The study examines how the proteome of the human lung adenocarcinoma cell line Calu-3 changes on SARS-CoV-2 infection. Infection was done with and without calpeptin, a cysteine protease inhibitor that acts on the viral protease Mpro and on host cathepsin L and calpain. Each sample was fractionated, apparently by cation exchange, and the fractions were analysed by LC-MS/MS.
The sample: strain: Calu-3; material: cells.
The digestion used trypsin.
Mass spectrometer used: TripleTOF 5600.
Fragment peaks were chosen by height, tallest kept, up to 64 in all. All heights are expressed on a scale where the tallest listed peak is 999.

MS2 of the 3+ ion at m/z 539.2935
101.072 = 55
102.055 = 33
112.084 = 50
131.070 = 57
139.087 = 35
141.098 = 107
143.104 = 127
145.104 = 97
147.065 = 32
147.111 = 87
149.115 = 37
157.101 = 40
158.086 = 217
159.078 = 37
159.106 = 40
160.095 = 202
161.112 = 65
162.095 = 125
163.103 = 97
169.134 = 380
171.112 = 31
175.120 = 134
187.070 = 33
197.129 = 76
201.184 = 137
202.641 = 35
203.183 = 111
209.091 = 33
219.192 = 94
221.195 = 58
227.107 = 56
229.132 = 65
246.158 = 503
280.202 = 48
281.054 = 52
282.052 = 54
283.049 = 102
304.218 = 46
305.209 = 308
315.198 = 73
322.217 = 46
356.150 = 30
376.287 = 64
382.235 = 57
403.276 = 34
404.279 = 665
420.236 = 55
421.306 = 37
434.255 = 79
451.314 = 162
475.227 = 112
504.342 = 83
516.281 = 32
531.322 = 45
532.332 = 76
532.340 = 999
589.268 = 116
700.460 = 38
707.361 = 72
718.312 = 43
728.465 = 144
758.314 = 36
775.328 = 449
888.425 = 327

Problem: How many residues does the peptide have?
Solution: Peptide length = 13 residues.

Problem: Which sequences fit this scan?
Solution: [+304.2054]-VQPVIGENGGDAR, probability 0.99

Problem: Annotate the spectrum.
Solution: 175.12 [y1], 246.16 [y2], 475.23 [y5], 589.27 [y6], 718.31 [y7], 775.33 [y8], 888.43 [y9], 404.28 [b1], 532.34 [b2], 728.47 [b4], 229.13 [y2-NH3], 758.31 [y8-NH3], 376.29 [a1], 504.34 [a2], 159.08 [GE-CO internal], 169.13 [PV-CO internal], 171.11 [IG internal], 187.07 [GE internal], 197.13 [PV internal], 101.07 [immonium Q], 102.06 [immonium E]

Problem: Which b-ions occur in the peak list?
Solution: b1, b2 and b4.

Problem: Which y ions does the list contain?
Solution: y1, y2, y5, y6, y7, y8 and y9.

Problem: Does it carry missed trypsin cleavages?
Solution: Missed cleavages: none.

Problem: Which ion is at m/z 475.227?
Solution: m/z 475.227 is labelled y5, which refers to the last 5 residues (GGDAR), charge 1+.